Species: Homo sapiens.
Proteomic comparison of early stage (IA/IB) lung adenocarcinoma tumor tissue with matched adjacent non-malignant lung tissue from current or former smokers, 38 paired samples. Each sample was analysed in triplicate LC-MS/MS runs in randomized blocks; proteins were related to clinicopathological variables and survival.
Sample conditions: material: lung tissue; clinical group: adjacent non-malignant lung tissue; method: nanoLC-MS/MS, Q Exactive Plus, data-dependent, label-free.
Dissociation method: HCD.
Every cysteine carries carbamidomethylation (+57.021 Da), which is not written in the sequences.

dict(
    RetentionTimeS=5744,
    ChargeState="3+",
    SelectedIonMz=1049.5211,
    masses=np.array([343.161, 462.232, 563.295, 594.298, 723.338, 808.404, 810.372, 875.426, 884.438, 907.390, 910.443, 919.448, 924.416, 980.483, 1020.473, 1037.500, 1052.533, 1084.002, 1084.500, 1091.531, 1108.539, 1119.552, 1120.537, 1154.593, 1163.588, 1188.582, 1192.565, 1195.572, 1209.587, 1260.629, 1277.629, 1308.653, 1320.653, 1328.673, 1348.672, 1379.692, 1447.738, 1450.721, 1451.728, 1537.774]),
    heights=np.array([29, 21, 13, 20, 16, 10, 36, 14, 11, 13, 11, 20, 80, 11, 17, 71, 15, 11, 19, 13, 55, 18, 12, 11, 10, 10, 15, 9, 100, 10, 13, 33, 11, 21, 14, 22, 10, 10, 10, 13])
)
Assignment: LDNFPTNLHPMSQLSAAVTALNSESNFAR picked at isotope +1 [90%]
Mods: none | Calculated monoisotopic mass: 3144.5298 Da | Share of listed intensity explained: 73% | Bond coverage: 13 of 28 | Protein: Citrate synthase, mitochondrial (CS, O75390) | Location: 155-183 | Species: Homo sapiens | Order taken from the database: L1-N3, P5-L14, S25-R29
Interpreted peaks:
m/z 343.161: b3
m/z 563.295: int. PTNLH
m/z 594.298: y5
m/z 723.338: y6
m/z 810.372: y7
m/z 875.426: b16-NH3++
m/z 907.390: y8-NH3
m/z 910.443: b17-H2O++
m/z 919.448: b17++
m/z 924.416: y8
m/z 1020.473: y9-NH3
m/z 1037.500: y9
m/z 1108.539: y10
m/z 1163.588: y22-H2O++
m/z 1192.565: y11-NH3
m/z 1209.587: y11
m/z 1308.653: y12
m/z 1328.673: y25++
m/z 1379.692: y13
m/z 1450.721: y14
m/z 1451.728: y14 M+1
m/z 1537.774: y15